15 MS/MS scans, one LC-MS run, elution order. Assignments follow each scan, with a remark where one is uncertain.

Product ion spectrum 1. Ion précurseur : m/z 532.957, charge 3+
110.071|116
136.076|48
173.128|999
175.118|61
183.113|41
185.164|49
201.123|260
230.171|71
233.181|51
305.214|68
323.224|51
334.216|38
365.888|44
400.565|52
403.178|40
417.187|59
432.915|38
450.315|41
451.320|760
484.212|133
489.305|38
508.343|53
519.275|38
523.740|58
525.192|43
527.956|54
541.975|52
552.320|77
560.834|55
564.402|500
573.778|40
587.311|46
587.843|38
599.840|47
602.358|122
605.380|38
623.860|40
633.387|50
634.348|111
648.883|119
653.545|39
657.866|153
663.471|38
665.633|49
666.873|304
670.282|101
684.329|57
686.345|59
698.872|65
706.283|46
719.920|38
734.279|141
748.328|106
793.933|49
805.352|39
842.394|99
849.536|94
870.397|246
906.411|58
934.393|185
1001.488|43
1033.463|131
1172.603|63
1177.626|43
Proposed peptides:
1. TVEM(ox)RDGEVIK(tmtpro), very high, 99%
Assignments: a2 (173.128) | y1 (451.320) | y2 (564.402) | y9-CH4SO++ (666.873) | b2 (201.123) | b8-CH4SO (870.397) | b8 (934.393) | b9 (1033.463) | y8-CH4SO++ (602.358) | y8++ (634.348) | b6 (748.328) | y5 (849.536) | y7-NH3++ (552.320) | whole tag (305.214) | y9++ (698.872) | b6-CH4SO (684.329) | y7++ (560.834) | b2-H2O (183.113) | b7++ (403.178) | b10++ (573.778) | b7 (805.352) | y3 (663.471)

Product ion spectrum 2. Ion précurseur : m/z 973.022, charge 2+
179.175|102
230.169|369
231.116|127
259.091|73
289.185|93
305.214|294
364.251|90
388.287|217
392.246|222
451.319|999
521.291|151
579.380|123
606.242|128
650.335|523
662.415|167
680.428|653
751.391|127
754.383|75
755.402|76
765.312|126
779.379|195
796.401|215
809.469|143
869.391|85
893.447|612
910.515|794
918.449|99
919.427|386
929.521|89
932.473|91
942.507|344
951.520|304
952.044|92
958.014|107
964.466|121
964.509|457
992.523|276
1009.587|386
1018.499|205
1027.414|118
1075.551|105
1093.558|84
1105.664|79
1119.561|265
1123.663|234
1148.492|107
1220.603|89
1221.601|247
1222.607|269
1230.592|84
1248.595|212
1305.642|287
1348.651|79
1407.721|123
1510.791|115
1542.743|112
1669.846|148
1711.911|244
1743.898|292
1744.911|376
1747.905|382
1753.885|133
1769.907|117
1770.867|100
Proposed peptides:
1. (tmtpro)-SEEERVTETQK(tmtpro) as its M+1 isotope, high, 90%
Assignments: y1 (451.319) | y5 (910.515) | y3 (680.428) | b3 (650.335) | y6 (1009.587) | whole tag (305.214) | b1 (392.246) | b4 (779.379) | y3-H2O (662.415) | b2 (521.291) | y4 (809.469) | y2 (579.380) | b5-NH3 (918.449) | a1 (364.251) | b9-NH3 (1348.651)

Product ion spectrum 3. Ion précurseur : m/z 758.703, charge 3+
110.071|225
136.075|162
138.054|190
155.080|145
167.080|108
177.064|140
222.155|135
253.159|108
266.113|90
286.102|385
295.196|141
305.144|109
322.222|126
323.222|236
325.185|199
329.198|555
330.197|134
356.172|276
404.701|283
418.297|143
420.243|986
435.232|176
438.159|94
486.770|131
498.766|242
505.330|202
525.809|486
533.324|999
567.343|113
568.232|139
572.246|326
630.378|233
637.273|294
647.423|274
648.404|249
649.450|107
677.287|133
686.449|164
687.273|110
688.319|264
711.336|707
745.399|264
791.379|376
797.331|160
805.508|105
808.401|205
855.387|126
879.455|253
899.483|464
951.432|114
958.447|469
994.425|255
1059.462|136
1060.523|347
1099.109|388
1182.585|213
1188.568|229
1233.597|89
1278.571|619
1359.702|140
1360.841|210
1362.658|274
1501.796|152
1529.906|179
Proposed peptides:
1. (tmtpro)-DIPDPGPP(ox)GDQGPP(ox)GPDGPR, very low, 35%
2. other, moderate, 65%
Assignments: b2 (533.324) | b1 (420.243) | y7 (711.336) | y13 (1278.571) | y3 (329.198) | b6 (899.483) | internal-P(ox)GD (286.102) | y8-NH3 (791.379) | y8++ (404.701) | y7++ (356.172) | b4 (745.399) | y14++ (688.319) | b3 (630.378) | y8 (808.401) | a2 (505.330)

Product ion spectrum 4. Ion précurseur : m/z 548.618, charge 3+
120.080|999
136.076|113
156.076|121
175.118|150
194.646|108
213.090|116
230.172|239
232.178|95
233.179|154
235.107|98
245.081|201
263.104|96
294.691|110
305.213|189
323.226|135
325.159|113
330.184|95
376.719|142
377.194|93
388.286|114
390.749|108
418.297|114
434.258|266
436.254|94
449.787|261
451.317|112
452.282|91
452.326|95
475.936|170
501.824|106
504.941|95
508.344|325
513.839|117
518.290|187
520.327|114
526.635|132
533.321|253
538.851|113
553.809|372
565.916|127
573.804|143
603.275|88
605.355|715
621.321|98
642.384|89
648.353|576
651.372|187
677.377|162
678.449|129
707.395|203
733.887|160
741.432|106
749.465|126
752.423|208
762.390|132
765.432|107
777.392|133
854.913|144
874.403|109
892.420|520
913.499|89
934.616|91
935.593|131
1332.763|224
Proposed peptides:
1. (tmtpro)-EVDEDFD(-h2o)GK(tmtpro), high, 90%
Assignments: imm F (120.080) | y3 (605.355) | b3 (648.353) | b5 (892.420) | y2 (508.344) | b1 (434.258) | b2 (533.321) | y4 (752.423) | whole tag (305.213) | y4++ (376.719) | b4 (777.392) | y1 (451.317) | b5-H2O (874.403)

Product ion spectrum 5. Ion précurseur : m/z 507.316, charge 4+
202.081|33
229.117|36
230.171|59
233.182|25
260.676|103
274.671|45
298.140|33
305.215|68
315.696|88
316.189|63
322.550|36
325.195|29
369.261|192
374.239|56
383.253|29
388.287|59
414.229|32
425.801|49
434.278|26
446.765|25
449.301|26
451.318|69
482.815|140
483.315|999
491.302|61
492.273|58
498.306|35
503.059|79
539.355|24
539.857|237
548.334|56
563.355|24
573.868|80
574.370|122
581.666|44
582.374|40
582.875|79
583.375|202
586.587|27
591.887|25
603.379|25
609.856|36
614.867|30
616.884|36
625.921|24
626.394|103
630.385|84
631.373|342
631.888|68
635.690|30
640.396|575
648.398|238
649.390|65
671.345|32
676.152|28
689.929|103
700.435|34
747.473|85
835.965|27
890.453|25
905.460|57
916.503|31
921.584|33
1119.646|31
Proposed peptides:
1. (tmtpro)-K(tmtpro)LDLSNVQS(-h2o)K(tmtpro), high, 90%
Assignments: b3++ (483.315) | b6++ (640.396) | y3-NH3 (631.373) | y3 (648.398) | b4++ (539.857) | b5++ (583.375) | b1++ (369.261) | b5-H2O++ (574.370) | b7++ (689.929) | y2++ (260.676) | y3-H2O++ (315.696) | y4 (747.473) | y3-H2O (630.385) | parent-NH3++++ (503.059) | y1 (451.318) | b6-NH3++ (631.888) | whole tag (305.215) | y3-NH3++ (316.189) | y4++ (374.239) | b2++ (425.801) | internal-LD (229.117) | internal-SN (202.081)

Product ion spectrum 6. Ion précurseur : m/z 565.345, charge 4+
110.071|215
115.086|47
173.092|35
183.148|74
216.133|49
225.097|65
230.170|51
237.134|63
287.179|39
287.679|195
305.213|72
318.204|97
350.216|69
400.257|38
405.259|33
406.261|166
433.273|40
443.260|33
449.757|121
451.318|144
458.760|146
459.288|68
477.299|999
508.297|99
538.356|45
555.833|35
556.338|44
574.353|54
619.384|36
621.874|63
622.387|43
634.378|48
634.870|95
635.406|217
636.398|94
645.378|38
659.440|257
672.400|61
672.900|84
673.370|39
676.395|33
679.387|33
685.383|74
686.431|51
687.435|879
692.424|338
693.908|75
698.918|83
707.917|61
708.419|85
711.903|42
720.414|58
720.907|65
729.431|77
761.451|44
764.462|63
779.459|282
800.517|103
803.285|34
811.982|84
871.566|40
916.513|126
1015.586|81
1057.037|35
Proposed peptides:
1. (tmtpro)-TAPLIATRLVHSGPSK(tmtpro) as its M+2 isotope, high, 90%
Assignments: b2 (477.299) | b4 (687.435) | y4 (692.424) | y5 (779.459) | a4 (659.440) | y3 (635.406) | imm H (110.071) | b1 (406.261) | y6++ (458.760) | y1 (451.318) | y6 (916.513) | y6-H2O++ (449.757) | b5 (800.517) | y7++ (508.297) | y3++ (318.204) | y7 (1015.586) | whole tag (305.213) | internal-LVH (350.216) | b2-H2O (459.288) | internal-HS (225.097) | internal-VH (237.134) | y11-NH3++ (720.414) | b3 (574.353) | y9-NH3++ (634.378) | y2 (538.356) | y5-H2O (761.451) | b3-H2O (556.338) | b6 (871.566) | internal-AT (173.092) | y8-H2O++ (555.833)

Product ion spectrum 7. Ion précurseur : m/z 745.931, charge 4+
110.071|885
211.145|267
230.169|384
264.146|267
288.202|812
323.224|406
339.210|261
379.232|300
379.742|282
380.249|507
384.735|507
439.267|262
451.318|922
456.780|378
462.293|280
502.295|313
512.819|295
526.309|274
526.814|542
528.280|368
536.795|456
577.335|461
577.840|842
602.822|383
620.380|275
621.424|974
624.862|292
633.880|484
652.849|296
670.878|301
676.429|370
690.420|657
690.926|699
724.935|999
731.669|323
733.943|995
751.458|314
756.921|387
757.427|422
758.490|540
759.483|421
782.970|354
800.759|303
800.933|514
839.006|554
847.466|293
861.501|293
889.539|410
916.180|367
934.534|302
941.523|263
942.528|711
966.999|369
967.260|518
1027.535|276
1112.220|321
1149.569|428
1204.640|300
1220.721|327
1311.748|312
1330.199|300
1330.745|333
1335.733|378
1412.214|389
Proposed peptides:
1. (tmtpro)-EK(tmtpro)GETLLSPLVMC(cam)GPHGLK(tmtpro) as its M+2 isotope, very high, 99%
Assignments: b8-H2O++ (724.935) | b8++ (733.943) | y3 (621.424) | y1 (451.318) | imm H (110.071) | b5++ isotope (577.840) | b7++ isotope (690.926) | b7++ (690.420) | b10++ (839.006) | b4++ (526.814) | y4 (758.490) | b6++ (633.880) | b5++ (577.335) | y7++ (536.795) | y11++ isotope (757.427) | y11++ (756.921) | y6++ (456.780) | y7-NH3++ (528.280) | y4++ (379.742) | b3++ (462.293)

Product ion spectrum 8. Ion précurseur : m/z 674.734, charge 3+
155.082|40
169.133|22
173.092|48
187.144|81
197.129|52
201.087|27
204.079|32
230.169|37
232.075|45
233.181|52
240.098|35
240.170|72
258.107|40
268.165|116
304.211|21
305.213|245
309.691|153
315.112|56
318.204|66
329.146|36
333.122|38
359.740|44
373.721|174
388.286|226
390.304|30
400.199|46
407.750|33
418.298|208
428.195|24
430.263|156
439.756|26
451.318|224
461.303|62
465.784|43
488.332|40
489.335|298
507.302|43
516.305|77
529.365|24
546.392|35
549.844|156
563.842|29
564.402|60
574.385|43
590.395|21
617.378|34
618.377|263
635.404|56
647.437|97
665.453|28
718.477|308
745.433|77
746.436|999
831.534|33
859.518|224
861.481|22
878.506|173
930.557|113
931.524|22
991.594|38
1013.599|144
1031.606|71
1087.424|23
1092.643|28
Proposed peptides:
1. (tmtpro)-LAEQIATLC(cam)AT(-h2o)LK(tmtpro), high, 85%
2. other, very low, 15%
Assignments: b4 (746.436) | y4 (718.477) | b2 (489.335) | b3 (618.377) | whole tag (305.213) | y1 (451.318) | b5 (859.518) | b1 (418.298) | y5 (878.506) | b7-H2O (1013.599) | internal-AT(-h2o)L (268.165) | b6 (930.557) | y3 (647.437) | b7 (1031.606) | y2 (564.402) | internal-C(cam)AT(-h2o) (315.112) | internal-T(-h2o)L (197.129) | internal-AT (173.092) | internal-C(cam)A (232.075) | y4++ (359.740) | internal-AT(-h2o) (155.082) | internal-EQ (258.107) | y6 (991.594) | internal-AEQ (329.146) | y2-H2O (546.392) | internal-EQ-H2O (240.098) | internal-C(cam)A-CO (204.079) | a1 (390.304) | y7 (1092.643) | internal-AE (201.087) | y5++ (439.756) | internal-LC(cam)AT(-h2o) (428.195) | internal-T(-h2o)L-CO (169.133) | y5-NH3 (861.481)

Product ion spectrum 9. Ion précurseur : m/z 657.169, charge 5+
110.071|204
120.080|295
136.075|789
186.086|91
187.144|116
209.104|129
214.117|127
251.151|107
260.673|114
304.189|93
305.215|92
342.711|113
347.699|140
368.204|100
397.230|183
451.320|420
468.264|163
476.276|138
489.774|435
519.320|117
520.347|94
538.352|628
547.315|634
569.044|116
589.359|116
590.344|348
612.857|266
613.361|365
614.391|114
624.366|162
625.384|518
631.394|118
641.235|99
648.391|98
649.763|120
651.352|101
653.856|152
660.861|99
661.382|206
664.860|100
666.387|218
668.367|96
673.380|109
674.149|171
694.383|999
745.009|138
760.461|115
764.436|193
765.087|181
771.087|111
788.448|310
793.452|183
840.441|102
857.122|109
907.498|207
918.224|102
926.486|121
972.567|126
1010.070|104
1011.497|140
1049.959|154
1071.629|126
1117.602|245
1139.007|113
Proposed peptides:
1. (tmtpro)-NGAFVNAATLGAQETPLHLVALYSSK(tmtpro) as its M+1 isotope, very high, 98%
Assignments: b4 (694.383) | imm Y (136.075) | b3 (547.315) | y2 (538.352) | y3 (625.384) | y1 (451.320) | y4 (788.448) | imm F (120.080) | a4 (666.387) | b6 (907.498) | imm H (110.071) | b5 (793.452) | b2 (476.276) | internal-VN (214.117) | y7 (1071.629) | y6 (972.567) | internal-PLHLVA (631.394) | a3 (519.320) | y2-H2O++ (260.673) | y16+++ (673.380) | internal-LH (251.151) | y3-H2O++ (304.189) | whole tag (305.215) | internal-NA (186.086)

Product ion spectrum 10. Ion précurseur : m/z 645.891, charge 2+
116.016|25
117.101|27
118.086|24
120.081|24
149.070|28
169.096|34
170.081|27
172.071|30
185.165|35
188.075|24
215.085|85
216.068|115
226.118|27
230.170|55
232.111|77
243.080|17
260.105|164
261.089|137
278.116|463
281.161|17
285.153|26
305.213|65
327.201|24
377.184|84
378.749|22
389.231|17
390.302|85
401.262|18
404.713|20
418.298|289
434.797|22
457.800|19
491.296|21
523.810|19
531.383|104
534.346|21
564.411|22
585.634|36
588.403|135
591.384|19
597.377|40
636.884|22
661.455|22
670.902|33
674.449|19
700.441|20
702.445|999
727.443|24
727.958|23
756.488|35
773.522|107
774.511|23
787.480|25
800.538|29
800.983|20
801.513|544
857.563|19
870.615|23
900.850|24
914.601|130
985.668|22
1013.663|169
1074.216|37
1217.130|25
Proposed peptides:
1. (tmtpro)-LLGNVLVC(cam)V, very high, 98%
Assignments: b4 (702.445) | b5 (801.513) | y2 (278.116) | b1 (418.298) | b7 (1013.663) | y2-H2O (260.105) | b3 (588.403) | b6 (914.601) | a5 (773.522) | b2 (531.383) | a1 (390.302) | y3 (377.184) | whole tag (305.213) | internal-GN (172.071) | internal-LGN (285.153) | y1 (118.086) | internal-NVL (327.201) | parent-H2O++ (636.884) | a7 (985.668) | a4 (674.449)

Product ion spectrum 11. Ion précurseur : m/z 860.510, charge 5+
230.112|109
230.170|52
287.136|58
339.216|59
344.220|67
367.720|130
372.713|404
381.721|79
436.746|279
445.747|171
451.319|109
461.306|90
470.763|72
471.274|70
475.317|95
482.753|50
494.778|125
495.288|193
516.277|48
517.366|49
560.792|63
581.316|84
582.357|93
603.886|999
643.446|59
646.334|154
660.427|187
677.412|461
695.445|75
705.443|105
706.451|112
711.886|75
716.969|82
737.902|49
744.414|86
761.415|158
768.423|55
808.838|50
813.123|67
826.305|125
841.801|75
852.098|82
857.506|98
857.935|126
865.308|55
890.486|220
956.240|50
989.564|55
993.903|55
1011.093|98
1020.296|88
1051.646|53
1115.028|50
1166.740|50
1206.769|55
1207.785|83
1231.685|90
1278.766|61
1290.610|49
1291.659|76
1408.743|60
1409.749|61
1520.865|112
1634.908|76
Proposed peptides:
1. (tmtpro)-VAEGTQVLELPFK(tmtpro)GDDITMVLILPK(tmtpro)PEK(tmtpro) as its M+1 isotope, high, 90%
Assignments: y5++ (603.886) | y3 (677.412) | b6 (890.486) | y6++ (660.427) | y1 (451.319) | b13++ (1011.093) | b2 (475.317) | b9 (1231.685) | b5-H2O (744.414) | y7++ (716.969) | internal-LPK(tmtpro) (643.446) | internal-GTQ (287.136) | b7 (989.564) | y5 (1206.769)

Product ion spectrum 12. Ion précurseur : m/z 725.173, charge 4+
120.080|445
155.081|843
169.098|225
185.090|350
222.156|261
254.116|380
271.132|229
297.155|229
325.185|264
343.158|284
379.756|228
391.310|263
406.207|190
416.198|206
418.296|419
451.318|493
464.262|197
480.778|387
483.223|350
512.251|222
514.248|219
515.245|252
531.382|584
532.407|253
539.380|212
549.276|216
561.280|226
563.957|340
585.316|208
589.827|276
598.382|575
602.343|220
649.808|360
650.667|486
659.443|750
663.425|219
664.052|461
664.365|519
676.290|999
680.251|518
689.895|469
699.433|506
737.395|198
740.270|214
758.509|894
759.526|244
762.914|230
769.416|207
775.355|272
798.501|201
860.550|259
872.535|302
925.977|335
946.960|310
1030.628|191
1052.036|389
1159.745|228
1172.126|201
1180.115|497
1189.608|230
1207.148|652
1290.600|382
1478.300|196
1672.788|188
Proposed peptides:
1. (tmtpro)-LLQVPSSAFADVEVLGPAVTFK(tmtpro) as its M+1 isotope, high, 90%
Assignments: b4 (758.509) | b3 (659.443) | b2 (531.382) | y2 (598.382) | y3 (699.433) | y1 (451.318) | imm F (120.080) | b1 (418.296) | internal-PSSA (343.158) | internal-QVP (325.185) | y4 (798.501)

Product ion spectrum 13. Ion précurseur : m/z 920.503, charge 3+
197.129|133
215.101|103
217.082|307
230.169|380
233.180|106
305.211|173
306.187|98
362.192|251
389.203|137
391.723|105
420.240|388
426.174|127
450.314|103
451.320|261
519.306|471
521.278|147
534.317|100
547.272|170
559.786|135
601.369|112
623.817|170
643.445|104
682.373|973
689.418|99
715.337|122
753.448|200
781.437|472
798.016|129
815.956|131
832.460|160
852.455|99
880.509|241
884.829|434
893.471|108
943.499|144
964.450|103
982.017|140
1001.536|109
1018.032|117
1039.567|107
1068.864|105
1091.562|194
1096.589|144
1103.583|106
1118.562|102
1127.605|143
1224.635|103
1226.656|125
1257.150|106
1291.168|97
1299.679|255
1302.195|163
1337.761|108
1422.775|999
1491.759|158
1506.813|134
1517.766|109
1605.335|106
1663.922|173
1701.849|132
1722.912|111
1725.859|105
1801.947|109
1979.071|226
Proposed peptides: unidentified

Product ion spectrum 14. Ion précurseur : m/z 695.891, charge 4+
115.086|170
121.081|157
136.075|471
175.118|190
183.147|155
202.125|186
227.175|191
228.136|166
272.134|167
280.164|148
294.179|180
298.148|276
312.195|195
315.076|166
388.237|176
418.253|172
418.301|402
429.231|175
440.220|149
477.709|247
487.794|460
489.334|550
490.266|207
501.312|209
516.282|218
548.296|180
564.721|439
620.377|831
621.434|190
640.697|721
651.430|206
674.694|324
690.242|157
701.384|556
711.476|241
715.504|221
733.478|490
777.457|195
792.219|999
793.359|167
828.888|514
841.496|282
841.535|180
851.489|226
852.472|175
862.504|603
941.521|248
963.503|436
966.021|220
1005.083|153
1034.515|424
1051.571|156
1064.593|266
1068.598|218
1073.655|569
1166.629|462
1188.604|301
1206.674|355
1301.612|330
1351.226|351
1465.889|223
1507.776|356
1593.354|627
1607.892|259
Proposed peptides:
1. (tmtpro)-IAMLEPLTVDLNPQYYLLVNR as its M+1 isotope, very high, 99%
Assignments: b3 (620.377) | b5 (862.504) | b2 (489.334) | imm Y (136.075) | b1 (418.301) | y12 (1507.776) | y8 (1068.598) | y4 (501.312) | y6 (777.457) | y1 (175.118) | y3 (388.237) | internal-LTVD (429.231) | y2-NH3 (272.134) | y8-NH3 (1051.571) | internal-YYL (440.220)

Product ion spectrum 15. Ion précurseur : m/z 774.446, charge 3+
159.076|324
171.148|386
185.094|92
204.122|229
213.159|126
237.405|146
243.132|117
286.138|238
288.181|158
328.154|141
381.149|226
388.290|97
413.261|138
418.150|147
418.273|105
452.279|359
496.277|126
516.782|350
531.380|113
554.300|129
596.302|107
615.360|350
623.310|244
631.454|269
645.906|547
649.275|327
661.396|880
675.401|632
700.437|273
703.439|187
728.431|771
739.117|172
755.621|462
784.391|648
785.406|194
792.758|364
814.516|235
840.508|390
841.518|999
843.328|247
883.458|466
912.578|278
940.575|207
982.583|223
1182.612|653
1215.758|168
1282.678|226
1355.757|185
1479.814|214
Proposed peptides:
1. (tmtpro)-FYLLVVVGEIVTEEHLR as its M+1 isotope, very high, 99%
Assignments: b4 (841.518) | b3 (728.431) | y10 (1182.612) | y6 (784.391) | y7 (883.458) | b1 (452.279) | a5 (912.578) | a3 (700.437) | internal-VGE (286.138) | y13 (1479.814) | b5 (940.575) | y4 (554.300)

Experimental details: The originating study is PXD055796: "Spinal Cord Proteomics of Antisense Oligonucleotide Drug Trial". The sample was sourced from Homo sapiens. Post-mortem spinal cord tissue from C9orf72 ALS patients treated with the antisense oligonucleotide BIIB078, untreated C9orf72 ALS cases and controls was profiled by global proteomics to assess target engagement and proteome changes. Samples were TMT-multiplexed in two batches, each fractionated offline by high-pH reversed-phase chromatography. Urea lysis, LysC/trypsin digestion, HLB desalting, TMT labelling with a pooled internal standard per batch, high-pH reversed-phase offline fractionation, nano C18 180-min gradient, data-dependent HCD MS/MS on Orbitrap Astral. Sample conditions: run type: fraction series; material: spinal cord tissue; extract: high-pH reversed-phase peptide fraction; fraction: 28. Peptides were produced with trypsin as the protease. Setup: Orbitrap Astral, HCD.